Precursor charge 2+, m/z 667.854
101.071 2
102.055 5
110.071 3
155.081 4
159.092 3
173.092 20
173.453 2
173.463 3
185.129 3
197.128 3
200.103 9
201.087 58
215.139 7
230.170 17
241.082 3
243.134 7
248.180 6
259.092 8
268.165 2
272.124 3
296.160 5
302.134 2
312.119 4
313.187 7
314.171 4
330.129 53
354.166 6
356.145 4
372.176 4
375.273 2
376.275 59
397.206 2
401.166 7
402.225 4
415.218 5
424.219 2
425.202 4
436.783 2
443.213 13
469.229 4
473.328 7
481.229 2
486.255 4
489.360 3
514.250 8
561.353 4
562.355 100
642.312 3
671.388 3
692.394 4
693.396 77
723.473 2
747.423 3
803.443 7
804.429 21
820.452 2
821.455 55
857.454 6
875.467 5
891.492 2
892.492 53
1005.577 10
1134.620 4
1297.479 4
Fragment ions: y1 +K(tmt) at 376.28 | y2 +W at 562.36 | y3 +M at 693.40 | y4 +Q at 821.46 | y5 +A at 892.49 | y6 +L at 1005.58 | y7 +E at 1134.62 | b2 +AE at 201.09 | b3 +E at 330.13 | b4 +L at 443.21 | b5 +A at 514.25 | b6 +Q at 642.31 | y4-H2O at 803.44 | y4-NH3 at 804.43 | y5-NH3 at 875.47 | b3-H2O at 312.12 | b4-H2O at 425.20 | a2 at 173.09 | a3 at 302.13 | a4 at 415.22 | a5 at 486.26 | internal-LA at 185.13 | internal-AQ at 200.10 | internal-EL-CO at 215.14 | internal-EE-H2O at 241.08 | internal-EL at 243.13 | internal-EE at 259.09 | internal-ELA-H2O at 296.16 | internal-LAQ at 313.19 | internal-ELA at 314.17 | internal-EEL-H2O at 354.17 | internal-EEL at 372.18 | immonium Q at 101.07 | immonium E at 102.06 | immonium W at 159.09 | intact tag at 230.17
Possible peptides: {"AEELAQMWK(tmt)": "99%"}
Modifications: a TMT 6/10/11-plex tag on K9; Chemical formula: C57[13C]4H96N13[15N]O17S; Share of listed intensity explained: 87%; Bond coverage: 7 of 8; Measured neutral mass: 1333.693 Da; Order not shown by the fragments: A1-E2

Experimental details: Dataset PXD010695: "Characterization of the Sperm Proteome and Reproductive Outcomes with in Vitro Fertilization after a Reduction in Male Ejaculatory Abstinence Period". Species sampled: Homo sapiens. Sample details: material: sperm from semen; clinical group: normal. Digestion protease: trypsin. Run on Orbitrap Fusion, fragmented with HCD.